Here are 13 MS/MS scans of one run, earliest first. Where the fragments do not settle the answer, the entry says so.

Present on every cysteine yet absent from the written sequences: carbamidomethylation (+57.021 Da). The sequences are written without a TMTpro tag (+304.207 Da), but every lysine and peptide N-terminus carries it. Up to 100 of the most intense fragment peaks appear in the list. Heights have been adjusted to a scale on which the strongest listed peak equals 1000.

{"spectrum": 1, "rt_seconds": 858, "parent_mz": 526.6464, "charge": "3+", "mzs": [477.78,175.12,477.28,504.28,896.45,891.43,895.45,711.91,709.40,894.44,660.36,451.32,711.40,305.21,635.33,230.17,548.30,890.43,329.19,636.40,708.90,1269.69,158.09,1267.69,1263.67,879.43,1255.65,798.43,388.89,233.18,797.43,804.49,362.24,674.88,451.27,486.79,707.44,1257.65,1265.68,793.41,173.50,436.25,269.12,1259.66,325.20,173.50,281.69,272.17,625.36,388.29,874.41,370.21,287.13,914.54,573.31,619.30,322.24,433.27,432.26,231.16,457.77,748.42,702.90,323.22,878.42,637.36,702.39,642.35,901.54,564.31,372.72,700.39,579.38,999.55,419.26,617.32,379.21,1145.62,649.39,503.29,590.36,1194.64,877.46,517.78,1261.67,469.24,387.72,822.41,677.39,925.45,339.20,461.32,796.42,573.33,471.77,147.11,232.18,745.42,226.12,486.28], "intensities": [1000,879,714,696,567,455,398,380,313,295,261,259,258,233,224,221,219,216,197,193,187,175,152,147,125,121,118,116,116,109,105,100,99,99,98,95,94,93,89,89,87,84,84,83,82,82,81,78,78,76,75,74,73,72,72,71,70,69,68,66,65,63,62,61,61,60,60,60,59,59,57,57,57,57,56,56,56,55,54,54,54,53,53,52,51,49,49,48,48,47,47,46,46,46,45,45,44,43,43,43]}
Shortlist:
1. RESPPAGQK [90%]
Calculated mass: 1576.9182 Da | Precursor mass error: -0.5 ppm | Bond coverage: 8 of 8 | Residues the ladder does not order: none
Ion assignments:
231.16  b1^2
305.21  whole tag
339.20  b3^2
379.21  b4-NH3^2
387.72  b4^2
436.25  b5^2
451.27  y6^2
451.32  y1
461.32  b1
471.77  b6^2
564.31  b8^2
573.33  b2-NH3
579.38  y2
590.36  b2
636.40  y3
649.39  a3
660.36  b3-NH3
677.39  b3
707.44  y4
804.49  y5
901.54  y6
999.55  b7

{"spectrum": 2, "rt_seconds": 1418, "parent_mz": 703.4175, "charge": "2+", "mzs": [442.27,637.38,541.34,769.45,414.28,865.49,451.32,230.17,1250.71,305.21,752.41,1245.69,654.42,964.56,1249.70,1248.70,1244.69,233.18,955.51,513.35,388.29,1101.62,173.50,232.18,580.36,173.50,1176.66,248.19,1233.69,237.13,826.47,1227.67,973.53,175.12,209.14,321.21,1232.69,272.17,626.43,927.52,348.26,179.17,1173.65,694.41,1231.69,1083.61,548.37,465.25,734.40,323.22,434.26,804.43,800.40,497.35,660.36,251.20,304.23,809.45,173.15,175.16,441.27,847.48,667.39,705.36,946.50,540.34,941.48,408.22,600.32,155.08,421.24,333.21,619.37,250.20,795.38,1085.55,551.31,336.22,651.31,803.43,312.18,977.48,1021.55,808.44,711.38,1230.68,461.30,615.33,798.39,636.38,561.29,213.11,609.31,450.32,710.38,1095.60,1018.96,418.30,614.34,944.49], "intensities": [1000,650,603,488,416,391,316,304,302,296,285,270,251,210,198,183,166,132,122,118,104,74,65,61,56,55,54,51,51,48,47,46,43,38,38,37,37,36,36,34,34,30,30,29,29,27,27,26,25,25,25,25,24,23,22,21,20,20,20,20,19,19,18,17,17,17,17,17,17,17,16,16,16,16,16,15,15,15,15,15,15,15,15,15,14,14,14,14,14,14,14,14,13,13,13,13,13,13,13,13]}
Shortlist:
1. VHIDADK [25%]
2. HVIDADK [20%]
Ion assignments under the best match:
305.21  whole tag
451.32  y1
513.35  a2
541.34  b2
619.37  y3-H2O
626.43  a3
637.38  y3
654.42  b3
694.41  precursor-H2O^2
734.40  y4-H2O
752.41  y4
769.45  b4
847.48  y5-H2O
865.49  y5
927.52  a6
955.51  b6

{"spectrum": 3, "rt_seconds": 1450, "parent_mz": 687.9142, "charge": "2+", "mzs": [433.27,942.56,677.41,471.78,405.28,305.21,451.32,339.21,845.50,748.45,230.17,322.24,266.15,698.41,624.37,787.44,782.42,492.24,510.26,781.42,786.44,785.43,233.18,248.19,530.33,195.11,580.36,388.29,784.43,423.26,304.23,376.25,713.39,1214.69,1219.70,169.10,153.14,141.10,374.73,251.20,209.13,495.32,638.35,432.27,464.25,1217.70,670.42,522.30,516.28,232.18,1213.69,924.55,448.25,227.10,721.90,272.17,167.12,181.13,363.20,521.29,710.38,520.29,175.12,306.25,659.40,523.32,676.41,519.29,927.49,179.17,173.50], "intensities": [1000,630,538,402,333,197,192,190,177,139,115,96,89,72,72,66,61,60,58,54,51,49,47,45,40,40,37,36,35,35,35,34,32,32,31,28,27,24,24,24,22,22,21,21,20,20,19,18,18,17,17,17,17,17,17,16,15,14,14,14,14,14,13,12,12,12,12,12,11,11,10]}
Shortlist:
1. QPPAPEK [99%]
Calculated mass: 1373.8164 Da | Precursor mass error: -1.9 ppm | Bond coverage: 6 of 6 | Residues the ladder does not order: none
Ion assignments:
141.10  internal-PA-CO
167.12  internal-PP-CO
169.10  internal-PA
195.11  internal-PP
227.10  internal-PE
266.15  internal-PPA
305.21  whole tag
363.20  internal-PPAP
374.73  y4^2
405.28  a1
423.26  y5^2
433.27  b1
451.32  y1
471.78  y6^2
492.24  internal-PPAPE
530.33  b2
580.36  y2
659.40  y3-H2O
670.42  a4
677.41  y3
698.41  b4
748.45  y4
845.50  y5
924.55  y6-H2O
942.56  y6

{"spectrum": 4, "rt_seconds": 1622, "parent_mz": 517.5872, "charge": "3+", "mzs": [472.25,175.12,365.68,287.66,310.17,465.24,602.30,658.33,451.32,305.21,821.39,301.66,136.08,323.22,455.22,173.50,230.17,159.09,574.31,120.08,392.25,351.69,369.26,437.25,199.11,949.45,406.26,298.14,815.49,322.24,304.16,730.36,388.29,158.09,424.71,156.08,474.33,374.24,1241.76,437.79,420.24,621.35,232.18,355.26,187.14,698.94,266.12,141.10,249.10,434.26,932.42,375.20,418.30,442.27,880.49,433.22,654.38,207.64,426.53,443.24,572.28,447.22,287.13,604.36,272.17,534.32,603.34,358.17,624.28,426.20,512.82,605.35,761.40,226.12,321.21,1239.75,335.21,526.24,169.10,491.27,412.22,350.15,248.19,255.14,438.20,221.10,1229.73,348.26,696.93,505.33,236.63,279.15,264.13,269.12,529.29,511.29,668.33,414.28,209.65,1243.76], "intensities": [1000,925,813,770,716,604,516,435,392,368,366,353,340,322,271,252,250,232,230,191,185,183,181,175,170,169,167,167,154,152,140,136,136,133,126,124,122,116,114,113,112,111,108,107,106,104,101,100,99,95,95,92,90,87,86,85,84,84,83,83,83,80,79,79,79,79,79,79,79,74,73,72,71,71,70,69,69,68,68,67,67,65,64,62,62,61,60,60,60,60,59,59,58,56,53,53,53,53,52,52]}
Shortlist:
1. CHQYWPAER [99%]
Calculated mass: 1549.7421 Da | Precursor mass error: -1.5 ppm | Bond coverage: 8 of 8 | Residues the ladder does not order: none
Ion assignments:
136.08  imm. Y
141.10  internal-PA-CO
158.09  y1-NH3
159.09  imm. W
169.10  internal-PA
175.12  y1
236.63  y4^2
266.12  internal-HQ
287.13  y2-NH3
298.14  internal-PAE
301.66  b2^2
304.16  y2
305.21  whole tag
350.15  internal-YW
358.17  y3-NH3
365.68  b3^2
375.20  y3
437.25  a1
447.22  b4^2
455.22  y4-NH3
465.24  b1
472.25  y4
574.31  a2
602.30  b2
658.33  y5
730.36  b3
821.39  y6
932.42  y7-NH3
949.45  y7

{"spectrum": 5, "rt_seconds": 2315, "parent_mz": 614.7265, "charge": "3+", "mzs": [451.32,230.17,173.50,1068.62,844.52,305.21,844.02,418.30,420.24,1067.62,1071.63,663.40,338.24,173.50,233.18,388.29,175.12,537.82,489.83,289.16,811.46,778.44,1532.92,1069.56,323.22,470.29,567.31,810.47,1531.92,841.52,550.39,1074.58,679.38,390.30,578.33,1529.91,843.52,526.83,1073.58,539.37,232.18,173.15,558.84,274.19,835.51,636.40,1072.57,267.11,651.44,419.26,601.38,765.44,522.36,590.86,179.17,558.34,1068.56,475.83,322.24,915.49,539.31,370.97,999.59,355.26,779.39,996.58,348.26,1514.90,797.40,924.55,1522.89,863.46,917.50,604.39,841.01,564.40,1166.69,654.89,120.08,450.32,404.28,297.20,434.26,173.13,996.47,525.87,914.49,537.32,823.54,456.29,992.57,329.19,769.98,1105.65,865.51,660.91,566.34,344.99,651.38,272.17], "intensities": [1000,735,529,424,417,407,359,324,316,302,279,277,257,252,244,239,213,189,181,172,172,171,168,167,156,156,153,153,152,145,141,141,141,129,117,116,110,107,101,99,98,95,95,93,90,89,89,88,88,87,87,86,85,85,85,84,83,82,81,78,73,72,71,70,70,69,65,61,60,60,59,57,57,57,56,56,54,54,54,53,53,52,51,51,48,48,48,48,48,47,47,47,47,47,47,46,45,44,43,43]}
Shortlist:
1. KLQVENAK [90%]
Calculated mass: 1841.1556 Da | Precursor mass error: +1.1 ppm | Bond coverage: 7 of 7 | Residues the ladder does not order: none
Ion assignments:
305.21  whole tag
451.32  y1
489.83  b3^2
522.36  y2
539.37  b4^2
636.40  y3
660.91  b6^2
765.44  y4
992.57  y6
1105.65  y7

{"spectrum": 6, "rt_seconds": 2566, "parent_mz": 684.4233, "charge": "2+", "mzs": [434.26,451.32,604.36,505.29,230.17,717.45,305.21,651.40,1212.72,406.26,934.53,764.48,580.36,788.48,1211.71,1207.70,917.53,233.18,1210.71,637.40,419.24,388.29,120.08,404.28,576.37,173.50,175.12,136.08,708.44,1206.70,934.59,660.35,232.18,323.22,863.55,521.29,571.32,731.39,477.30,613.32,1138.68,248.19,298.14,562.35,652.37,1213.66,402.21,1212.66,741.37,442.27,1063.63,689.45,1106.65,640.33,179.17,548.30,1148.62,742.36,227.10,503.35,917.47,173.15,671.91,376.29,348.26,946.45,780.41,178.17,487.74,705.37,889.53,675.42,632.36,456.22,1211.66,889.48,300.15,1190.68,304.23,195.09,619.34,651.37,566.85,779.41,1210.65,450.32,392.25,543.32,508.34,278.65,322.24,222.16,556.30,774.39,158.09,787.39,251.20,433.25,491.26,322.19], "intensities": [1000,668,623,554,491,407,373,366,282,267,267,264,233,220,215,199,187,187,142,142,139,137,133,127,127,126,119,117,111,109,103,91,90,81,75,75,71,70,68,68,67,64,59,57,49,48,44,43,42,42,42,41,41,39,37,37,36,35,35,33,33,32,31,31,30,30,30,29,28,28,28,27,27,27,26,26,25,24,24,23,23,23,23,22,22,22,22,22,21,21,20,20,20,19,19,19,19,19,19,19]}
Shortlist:
1. EAVLAEK [98%]
Calculated mass: 1366.8317 Da | Precursor mass error: +0.2 ppm | Bond coverage: 6 of 6 | Residues the ladder does not order: none
Ion assignments:
305.21  whole tag
406.26  a1
434.26  b1
451.32  y1
477.30  a2
505.29  b2
562.35  y2-H2O
576.37  a3
580.36  y2
604.36  b3
651.40  y3
675.42  precursor-H2O^2
689.45  a4
717.45  b4
764.48  y4
788.48  b5
863.55  y5
889.53  a6
917.53  b6
934.59  y6

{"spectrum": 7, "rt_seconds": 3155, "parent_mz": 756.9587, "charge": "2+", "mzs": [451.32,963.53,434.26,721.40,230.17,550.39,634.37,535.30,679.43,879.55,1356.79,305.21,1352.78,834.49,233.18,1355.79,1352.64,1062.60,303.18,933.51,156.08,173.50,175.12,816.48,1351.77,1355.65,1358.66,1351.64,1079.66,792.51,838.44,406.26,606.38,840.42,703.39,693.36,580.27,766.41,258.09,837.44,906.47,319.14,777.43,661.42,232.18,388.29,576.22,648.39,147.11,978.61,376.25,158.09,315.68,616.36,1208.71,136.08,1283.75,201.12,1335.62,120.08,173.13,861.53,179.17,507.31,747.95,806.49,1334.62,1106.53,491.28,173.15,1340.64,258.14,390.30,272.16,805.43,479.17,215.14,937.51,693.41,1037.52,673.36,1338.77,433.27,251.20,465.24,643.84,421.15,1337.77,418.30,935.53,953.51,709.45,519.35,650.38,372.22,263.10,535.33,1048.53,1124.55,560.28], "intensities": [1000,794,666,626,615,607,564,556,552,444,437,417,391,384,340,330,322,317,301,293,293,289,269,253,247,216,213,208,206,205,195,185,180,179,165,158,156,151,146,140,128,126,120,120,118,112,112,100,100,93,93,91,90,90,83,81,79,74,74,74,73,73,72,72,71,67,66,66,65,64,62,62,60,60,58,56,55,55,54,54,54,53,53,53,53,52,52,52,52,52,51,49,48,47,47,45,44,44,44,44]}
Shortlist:
1. ETVSIEVK [99%]
Calculated mass: 1511.9056 Da | Precursor mass error: -1.8 ppm | Bond coverage: 7 of 7 | Residues the ladder does not order: none
Ion assignments:
173.13  internal-TV-CO
201.12  internal-TV
305.21  whole tag
406.26  a1
434.26  b1
451.32  y1
507.31  a2
535.30  b2
550.39  y2
606.38  a3
616.36  b3-H2O
634.37  b3
661.42  y3-H2O
679.43  y3
693.41  a4
703.39  b4-H2O
721.40  b4
747.95  precursor-H2O^2
792.51  y4
806.49  a5
816.48  b5-H2O
834.49  b5
861.53  y5-H2O
879.55  y5
935.53  a6
963.53  b6
978.61  y6
1062.60  b7
1079.66  y7

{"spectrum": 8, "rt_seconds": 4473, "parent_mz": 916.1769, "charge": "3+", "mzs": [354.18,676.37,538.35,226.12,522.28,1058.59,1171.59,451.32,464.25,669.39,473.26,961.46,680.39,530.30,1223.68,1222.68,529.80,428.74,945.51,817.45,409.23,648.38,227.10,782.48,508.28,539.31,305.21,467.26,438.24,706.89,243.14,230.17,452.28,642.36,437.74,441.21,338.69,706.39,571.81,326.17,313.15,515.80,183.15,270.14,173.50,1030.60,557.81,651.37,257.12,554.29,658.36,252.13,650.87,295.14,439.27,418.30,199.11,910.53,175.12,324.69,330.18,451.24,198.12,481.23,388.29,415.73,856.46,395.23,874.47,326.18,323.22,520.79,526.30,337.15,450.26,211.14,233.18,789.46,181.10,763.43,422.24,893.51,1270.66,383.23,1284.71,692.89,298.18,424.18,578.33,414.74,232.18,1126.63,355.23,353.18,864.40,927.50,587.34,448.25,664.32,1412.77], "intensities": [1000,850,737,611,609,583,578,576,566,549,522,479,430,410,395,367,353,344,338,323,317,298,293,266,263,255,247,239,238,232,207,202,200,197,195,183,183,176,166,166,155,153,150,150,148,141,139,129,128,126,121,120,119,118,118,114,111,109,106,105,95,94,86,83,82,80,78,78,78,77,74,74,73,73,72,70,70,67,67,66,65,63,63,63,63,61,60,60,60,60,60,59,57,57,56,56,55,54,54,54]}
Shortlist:
1. FSHPTALPQQIPSQQLMSK [99%]
Calculated mass: 2745.5133 Da | Precursor mass error: -1.6 ppm | Bond coverage: 15 of 18 | Residues the ladder does not order: P4-T5, P12-Q14
Ion assignments:
181.10  internal-PT-H2O
183.15  internal-LP-CO
198.12  internal-PQ-CO
199.11  internal-PT
211.14  internal-LP
226.12  internal-PQ
252.13  internal-PTA-H2O
257.12  internal-QQ
270.14  internal-PTA
295.14  internal-PSQ-H2O
298.18  internal-IPS
305.21  whole tag
313.15  internal-PSQ
338.69  b3^2
354.18  internal-PQQ
383.23  y4-NH3^2
428.74  b5-H2O^2
437.74  b5^2
441.21  internal-PSQQ
451.32  y1
452.28  b1
464.25  b6-H2O^2
467.26  internal-LPQQ
473.26  b6^2
520.79  b7-H2O^2
529.80  b7^2
530.30  b7^2+i
538.35  y2
539.31  b2
554.29  internal-PSQQL
578.33  b8^2
642.36  b9^2
648.38  a3
658.36  b3-H2O
669.39  y3
676.37  b3
706.39  b10^2
706.89  b10^2+i
782.48  y4
856.46  b5-H2O
874.47  b5
893.51  y5-NH3
910.53  y5
927.50  b6-H2O
945.51  b6
1030.60  a7
1058.59  b7
1222.68  y8
1223.68  y8+i

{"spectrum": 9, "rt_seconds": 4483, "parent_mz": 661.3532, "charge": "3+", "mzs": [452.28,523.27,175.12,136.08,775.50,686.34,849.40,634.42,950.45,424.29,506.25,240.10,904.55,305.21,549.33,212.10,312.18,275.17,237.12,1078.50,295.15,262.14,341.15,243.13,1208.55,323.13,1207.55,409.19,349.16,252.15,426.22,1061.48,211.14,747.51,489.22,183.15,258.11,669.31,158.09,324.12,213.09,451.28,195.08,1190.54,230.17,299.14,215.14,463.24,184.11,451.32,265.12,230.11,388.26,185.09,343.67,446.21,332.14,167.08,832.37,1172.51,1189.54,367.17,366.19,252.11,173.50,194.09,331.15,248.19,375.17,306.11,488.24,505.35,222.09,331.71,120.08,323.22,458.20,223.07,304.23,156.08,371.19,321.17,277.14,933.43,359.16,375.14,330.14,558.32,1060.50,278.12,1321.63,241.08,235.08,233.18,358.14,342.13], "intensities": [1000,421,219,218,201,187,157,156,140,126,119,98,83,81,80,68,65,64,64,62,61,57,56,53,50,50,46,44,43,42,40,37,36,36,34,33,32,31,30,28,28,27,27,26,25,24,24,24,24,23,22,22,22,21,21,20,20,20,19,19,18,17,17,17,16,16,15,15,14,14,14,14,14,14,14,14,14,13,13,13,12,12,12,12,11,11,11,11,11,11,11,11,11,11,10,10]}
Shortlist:
1. FPLIEQTYYPNHR [99%]
Calculated mass: 1981.0382 Da | Precursor mass error: -0.2 ppm | Bond coverage: 11 of 12 | Residues the ladder does not order: none
Ion assignments:
120.08  imm. F
136.08  imm. Y
158.09  y1-NH3
175.12  y1
183.15  internal-PL-CO
184.11  internal-PN-CO
211.14  internal-PL
212.10  internal-PN
215.14  internal-IE-CO
230.11  internal-QT
237.12  internal-TY-CO
240.10  internal-EQ-H2O
243.13  internal-IE
252.11  internal-NH
258.11  internal-EQ
262.14  y4^2
265.12  internal-TY
295.15  y2-NH3
305.21  whole tag
312.18  y2
341.15  internal-EQT-H2O
343.67  y5^2
349.16  internal-PNH
359.16  internal-EQT
371.19  internal-IEQ
375.17  internal-YPN
409.19  y3-NH3
424.29  a1
426.22  y3
452.28  b1
506.25  y4-NH3
523.27  y4
549.33  b2
634.42  a3
669.31  y5-NH3
686.34  y5
747.51  a4
775.50  b4
832.37  y6-NH3
849.40  y6
904.55  b5
933.43  y7-NH3
950.45  y7
1060.50  y8-H2O
1061.48  y8-NH3
1078.50  y8
1189.54  y9-H2O
1190.54  y9-H2O+i
1207.55  y9
1208.55  y9+i

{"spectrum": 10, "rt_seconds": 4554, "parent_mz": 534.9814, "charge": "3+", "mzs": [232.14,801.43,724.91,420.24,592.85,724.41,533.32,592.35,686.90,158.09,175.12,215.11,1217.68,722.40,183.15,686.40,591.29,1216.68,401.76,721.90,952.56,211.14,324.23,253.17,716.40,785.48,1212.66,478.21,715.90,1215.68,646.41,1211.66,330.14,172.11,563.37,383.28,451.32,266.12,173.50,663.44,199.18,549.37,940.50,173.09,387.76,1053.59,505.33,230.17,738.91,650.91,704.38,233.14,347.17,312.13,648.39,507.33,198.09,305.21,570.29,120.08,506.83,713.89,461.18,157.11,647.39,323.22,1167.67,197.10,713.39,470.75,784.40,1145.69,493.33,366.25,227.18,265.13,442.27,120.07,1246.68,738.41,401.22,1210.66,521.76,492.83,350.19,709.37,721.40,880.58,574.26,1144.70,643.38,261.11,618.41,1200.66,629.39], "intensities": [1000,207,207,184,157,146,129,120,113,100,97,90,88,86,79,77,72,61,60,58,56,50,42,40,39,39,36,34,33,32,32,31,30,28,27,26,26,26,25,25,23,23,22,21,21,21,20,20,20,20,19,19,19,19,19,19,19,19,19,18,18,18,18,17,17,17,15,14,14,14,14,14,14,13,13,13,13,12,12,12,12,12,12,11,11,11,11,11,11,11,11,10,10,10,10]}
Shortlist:
1. DILRPILMDGR [99%]
Calculated mass: 1601.9248 Da | Precursor mass error: -1.5 ppm | Bond coverage: 10 of 10 | Residues the ladder does not order: none
Ion assignments:
157.11  y1-H2O
158.09  y1-NH3
175.12  y1
183.15  internal-PI-CO
199.18  internal-IL-CO
211.14  internal-PI
215.11  y2-NH3
227.18  internal-IL
232.14  y2
305.21  whole tag
324.23  internal-PIL
330.14  y3-NH3
347.17  y3
383.28  internal-ILR
401.22  y7^2
401.76  b4^2
420.24  b1
461.18  y4-NH3
470.75  y8-NH3^2
478.21  y4
505.33  a2
506.83  b6^2
507.33  b6^2+i
533.32  b2
563.37  b7^2
570.29  internal-PILMD
574.26  y5-NH3
591.29  y5
592.35  y10^2
592.85  y10^2+i
618.41  a3
646.41  b3
686.40  b9^2
686.90  b9^2+i
704.38  y6
784.40  y7-NH3
785.48  b4-NH3
801.43  y7
940.50  y8-NH3
1053.59  y9-NH3

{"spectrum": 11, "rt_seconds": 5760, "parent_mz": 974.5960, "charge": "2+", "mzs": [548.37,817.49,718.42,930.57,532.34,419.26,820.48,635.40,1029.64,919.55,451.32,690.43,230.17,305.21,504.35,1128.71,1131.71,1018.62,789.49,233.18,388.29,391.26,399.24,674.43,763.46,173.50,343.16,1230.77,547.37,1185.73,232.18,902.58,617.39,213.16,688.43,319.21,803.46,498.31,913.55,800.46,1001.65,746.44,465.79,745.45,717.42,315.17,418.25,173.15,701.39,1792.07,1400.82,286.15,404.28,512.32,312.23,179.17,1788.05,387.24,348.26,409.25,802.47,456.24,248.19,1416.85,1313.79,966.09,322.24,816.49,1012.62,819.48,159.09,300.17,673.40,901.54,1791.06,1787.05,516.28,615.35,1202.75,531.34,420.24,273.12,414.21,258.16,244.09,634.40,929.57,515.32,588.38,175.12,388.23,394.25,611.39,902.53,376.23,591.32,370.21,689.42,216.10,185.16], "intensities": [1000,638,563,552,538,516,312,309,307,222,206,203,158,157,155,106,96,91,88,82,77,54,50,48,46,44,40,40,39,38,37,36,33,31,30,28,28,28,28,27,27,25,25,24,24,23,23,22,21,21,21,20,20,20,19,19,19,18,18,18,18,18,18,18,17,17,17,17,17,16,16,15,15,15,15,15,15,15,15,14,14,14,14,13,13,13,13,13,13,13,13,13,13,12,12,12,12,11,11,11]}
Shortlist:
1. NLWVLVVGQSPK [99%]
Calculated mass: 1947.1803 Da | Precursor mass error: -1.4 ppm | Bond coverage: 11 of 11 | Residues the ladder does not order: none
Ion assignments:
159.09  imm. W
185.16  internal-VL-CO
213.16  internal-VL
216.10  internal-QS
258.16  internal-WV-CO
273.12  internal-GQS
286.15  internal-WV
300.17  internal-LW
305.21  whole tag
312.23  internal-VLV
391.26  a1
399.24  internal-LWV
419.26  b1
451.32  y1
498.31  internal-WVLV
504.35  a2
512.32  internal-LWVL
532.34  b2
548.37  y2
617.39  y3-H2O
635.40  y3
690.43  a3
701.39  b3-NH3
718.42  b3
745.45  y4-H2O
746.44  y4-NH3
763.46  y4
789.49  a4
800.46  b4-NH3
802.47  y5-H2O
803.46  y5-NH3
817.49  b4
820.48  y5
901.54  y6-H2O
902.53  y6-NH3
902.58  a5
913.55  b5-NH3
919.55  y6
930.57  b5
966.09  precursor-NH3^2
1001.65  a6
1012.62  b6-NH3
1018.62  y7
1029.64  b6
1128.71  b7
1131.71  y8
1185.73  b8
1230.77  y9
1313.79  b9
1400.82  b10
1416.85  y10

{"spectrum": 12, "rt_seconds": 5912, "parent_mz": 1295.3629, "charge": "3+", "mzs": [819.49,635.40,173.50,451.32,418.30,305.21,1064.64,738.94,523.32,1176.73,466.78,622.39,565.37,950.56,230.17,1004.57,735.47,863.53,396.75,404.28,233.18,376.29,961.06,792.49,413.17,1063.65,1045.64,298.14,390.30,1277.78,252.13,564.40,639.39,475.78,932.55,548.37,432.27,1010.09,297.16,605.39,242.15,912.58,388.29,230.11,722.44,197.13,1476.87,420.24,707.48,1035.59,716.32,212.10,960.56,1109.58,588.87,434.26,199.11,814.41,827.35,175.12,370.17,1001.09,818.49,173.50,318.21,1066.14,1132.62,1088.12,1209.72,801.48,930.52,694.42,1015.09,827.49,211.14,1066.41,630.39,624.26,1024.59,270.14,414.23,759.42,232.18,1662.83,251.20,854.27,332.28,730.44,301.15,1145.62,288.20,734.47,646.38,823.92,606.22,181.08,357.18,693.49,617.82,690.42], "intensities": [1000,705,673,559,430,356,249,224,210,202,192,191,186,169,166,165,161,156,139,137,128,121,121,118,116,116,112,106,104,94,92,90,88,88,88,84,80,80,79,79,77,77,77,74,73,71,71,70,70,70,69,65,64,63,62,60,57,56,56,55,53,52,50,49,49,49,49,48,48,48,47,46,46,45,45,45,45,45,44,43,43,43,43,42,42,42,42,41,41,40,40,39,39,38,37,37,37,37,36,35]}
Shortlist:
1. LFGLGASLLTQASTLM[Oxidation]SVQPEADTQGQPSPSK [99%]
Calculated mass: 3883.0534 Da | Precursor mass error: +3.5 ppm | Bond coverage: 17 of 31 | Residues the ladder does not order: Q11-A12, S13-T24, G26-Q27, P30-S31
Ion assignments:
212.10  internal-TQ-H2O
230.11  internal-TQ
242.15  internal-LGA
298.14  internal-PEA
301.15  internal-TQA
305.21  whole tag
318.21  y3^2
370.17  internal-GQPS
390.30  a1
413.17  internal-PEAD
414.23  internal-LTQA
418.30  b1
451.32  y1
565.37  b2
622.39  b3
635.40  y3
707.48  a4
722.44  y4
735.47  b4
792.49  b5
801.48  y5-H2O
814.41  y13-H2O^2
819.49  y5
863.53  b6
930.52  y6-NH3
932.55  b7-H2O
950.56  b7
1004.57  y7
1045.64  b8-H2O
1063.65  b8
1132.62  y8
1176.73  b9
1277.78  b10
1476.87  b12

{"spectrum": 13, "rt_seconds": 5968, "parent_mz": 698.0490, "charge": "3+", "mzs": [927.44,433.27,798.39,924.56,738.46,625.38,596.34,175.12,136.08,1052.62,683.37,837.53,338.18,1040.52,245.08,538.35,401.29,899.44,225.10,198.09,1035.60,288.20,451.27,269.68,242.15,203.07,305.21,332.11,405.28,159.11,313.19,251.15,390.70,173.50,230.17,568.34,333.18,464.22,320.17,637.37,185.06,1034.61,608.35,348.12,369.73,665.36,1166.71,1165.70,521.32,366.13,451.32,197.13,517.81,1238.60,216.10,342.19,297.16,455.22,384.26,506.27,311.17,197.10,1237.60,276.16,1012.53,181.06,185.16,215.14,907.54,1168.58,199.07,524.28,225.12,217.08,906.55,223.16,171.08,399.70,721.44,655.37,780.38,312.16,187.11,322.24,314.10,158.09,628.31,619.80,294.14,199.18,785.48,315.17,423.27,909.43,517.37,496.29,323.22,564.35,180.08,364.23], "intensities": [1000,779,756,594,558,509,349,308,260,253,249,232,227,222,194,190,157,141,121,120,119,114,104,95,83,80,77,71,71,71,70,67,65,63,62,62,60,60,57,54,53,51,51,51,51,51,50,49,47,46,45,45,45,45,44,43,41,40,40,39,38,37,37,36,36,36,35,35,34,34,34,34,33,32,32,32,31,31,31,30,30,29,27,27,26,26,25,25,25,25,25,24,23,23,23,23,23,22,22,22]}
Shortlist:
1. QYSDELQSVISHLLR [99%]
Calculated mass: 2091.1285 Da | Precursor mass error: -1.6 ppm | Bond coverage: 14 of 14 | Residues the ladder does not order: none
Ion assignments:
136.08  imm. Y
158.09  y1-NH3
159.11  internal-SV-CO
175.12  y1
185.06  internal-SD-H2O
187.11  internal-SV
197.10  internal-SH-CO
198.09  internal-QS-H2O
203.07  internal-SD
216.10  internal-QS
217.08  internal-DE-CO
223.16  internal-HL-CO
225.10  internal-SH
242.15  internal-LQ
245.08  internal-DE
251.15  internal-HL
269.68  y4^2
288.20  y2
297.16  internal-QSV-H2O
305.21  whole tag
313.19  y5^2
314.10  internal-SDE-H2O
315.17  internal-QSV
320.17  internal-ISH-H2O
332.11  internal-SDE
338.18  internal-ISH
348.12  internal-YSD-H2O
364.23  internal-HLL
366.13  internal-YSD
369.73  y6^2
384.26  y3-NH3
401.29  y3
405.28  a1
433.27  b1
451.27  internal-ISHL
517.81  y9-H2O^2
521.32  y4-NH3
538.35  y4
568.34  a2
596.34  b2
608.35  y5-NH3
625.38  y5
655.37  a3
665.36  b3-H2O
683.37  b3
721.44  y6-NH3
738.46  y6
780.38  b4-H2O
798.39  b4
837.53  y7
899.44  a5
906.55  y8-H2O
907.54  y8-NH3
909.43  b5-H2O
924.56  y8
927.44  b5
1012.53  a6
1034.61  y9-H2O
1035.60  y9-NH3
1040.52  b6
1052.62  y9
1165.70  y10
1166.71  y10+i
1168.58  b7
1237.60  b8-H2O
1238.60  b8-H2O+i

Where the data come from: Sample source (organism): Rattus norvegicus. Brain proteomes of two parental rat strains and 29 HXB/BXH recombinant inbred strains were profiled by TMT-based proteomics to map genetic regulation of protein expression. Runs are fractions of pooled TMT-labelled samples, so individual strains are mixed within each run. Conditions of this sample: material: whole brain. Protein digestion was performed with trypsin. Fragmentation by HCD; spectra measured on Orbitrap Fusion.